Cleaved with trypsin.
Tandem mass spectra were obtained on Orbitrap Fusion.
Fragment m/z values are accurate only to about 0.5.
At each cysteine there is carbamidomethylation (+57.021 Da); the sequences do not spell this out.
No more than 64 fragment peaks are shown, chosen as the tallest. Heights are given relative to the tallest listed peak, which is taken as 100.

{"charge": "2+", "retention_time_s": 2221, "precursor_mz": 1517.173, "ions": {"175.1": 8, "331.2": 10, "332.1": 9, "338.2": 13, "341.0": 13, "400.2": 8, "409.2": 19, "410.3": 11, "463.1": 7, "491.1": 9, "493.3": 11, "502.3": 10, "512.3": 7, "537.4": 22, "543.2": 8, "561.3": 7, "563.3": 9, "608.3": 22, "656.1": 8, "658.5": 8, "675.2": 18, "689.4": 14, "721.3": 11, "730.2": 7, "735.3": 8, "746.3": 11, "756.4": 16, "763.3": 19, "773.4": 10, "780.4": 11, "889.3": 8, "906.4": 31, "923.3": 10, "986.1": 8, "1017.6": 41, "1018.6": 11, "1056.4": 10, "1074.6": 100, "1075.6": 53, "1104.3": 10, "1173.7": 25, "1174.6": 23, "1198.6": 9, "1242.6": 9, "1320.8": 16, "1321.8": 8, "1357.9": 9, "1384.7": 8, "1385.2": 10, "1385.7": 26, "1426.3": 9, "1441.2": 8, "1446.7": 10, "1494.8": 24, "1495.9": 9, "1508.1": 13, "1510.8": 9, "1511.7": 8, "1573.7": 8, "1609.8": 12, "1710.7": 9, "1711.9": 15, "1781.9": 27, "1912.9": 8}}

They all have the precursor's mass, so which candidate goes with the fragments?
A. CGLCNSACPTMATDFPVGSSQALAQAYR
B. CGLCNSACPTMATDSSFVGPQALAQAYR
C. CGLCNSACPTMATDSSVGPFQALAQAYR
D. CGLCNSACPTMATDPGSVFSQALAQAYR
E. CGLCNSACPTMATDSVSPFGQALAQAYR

CGLCNSACPTMATDSSFVGPQALAQAYR, candidate B.

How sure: 0.99
Fragment matches: 175.1 y1, 338.2 y2, 409.2 y3, 537.4 y4, 608.3 y5, 721.3 y6, 1017.6 y9, 1074.6 y10, 1173.7 y11, 1320.8 y12, 1494.8 y14, 1609.8 y15, 1710.7 y16, 1781.9 y17, 1912.9 y18, 331.2 b3, 491.1 b4, 763.3 b7, 923.3 b8, 675.2 b6-17, 746.3 b7-17, 906.4 b8-17, 1104.3 b10-17, 463.1 a4, 735.3 a7, 1508.1 precursor-18^2, 1018.6 y9+i, 1075.6 y10+i, 1174.6 y11+i, 1321.8 y12+i, 1495.9 y14+i